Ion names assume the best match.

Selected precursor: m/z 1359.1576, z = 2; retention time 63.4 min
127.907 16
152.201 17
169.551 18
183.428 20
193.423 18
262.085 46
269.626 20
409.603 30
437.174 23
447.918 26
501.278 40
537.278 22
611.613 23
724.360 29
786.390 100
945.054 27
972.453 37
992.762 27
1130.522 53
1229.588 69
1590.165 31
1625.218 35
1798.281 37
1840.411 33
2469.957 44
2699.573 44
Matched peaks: {"786.390": "y7+", "1229.588": "y12+", "1130.522": "y11+", "262.085": "b2+", "501.278": "y4+", "972.453": "y9+"}
Ranking:
- NM[Oxidation]ITGAAQMDGGILVVSAADGPMPQTR | 0.55

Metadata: The specimen is from Staphylococcus aureus. Sample details: extract: insoluble protein fraction, trypsin digest. Proteolytic enzyme: trypsin. The instrument in this experiment was Q Exactive.